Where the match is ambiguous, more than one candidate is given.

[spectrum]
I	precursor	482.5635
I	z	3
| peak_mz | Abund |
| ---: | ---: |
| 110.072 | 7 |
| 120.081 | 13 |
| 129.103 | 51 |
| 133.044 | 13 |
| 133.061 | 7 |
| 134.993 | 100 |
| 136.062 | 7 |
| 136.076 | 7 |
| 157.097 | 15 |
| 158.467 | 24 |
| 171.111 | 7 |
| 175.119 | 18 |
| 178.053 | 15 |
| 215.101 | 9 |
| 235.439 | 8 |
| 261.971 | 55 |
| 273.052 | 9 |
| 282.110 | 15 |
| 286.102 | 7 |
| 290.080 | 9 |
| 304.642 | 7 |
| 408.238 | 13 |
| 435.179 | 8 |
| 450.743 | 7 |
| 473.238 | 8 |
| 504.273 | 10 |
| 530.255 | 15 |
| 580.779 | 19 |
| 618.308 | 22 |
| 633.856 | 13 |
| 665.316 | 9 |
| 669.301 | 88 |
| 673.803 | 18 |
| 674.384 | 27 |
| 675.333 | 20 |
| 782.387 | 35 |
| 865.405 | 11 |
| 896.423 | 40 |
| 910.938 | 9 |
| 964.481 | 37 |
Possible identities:
1. VGETYNIGGHNER 99%
Modifications: none
Calculated mass: 1444.6695 Da
Mass error: -0.6 ppm
Explained intensity: 38%
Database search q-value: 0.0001
Organism: Escherichia coli
Peak identities: imm H 110.072; a2 129.103; imm Y 136.076; b2 157.097; y1 175.119; y9 2+ 530.255; y10 2+ 580.779; y6 669.301; y12 2+ 673.803; y7 782.387; y8 896.423

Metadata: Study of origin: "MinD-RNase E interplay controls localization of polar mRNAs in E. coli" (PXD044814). Source organism: Escherichia coli. Recorded for this sample: strain: chi1488 (minicell-producing); material: minicells (cell poles); extract: anti-GFP pull-down of MS2-GFP-bound RNA, on-bead tryptic digest. Peptides were produced with trypsin as the protease. Instrument of acquisition: Q Exactive Plus. These are deconvoluted peaks, so an ion of higher charge, the precursor included, can appear at its 1+ m/z.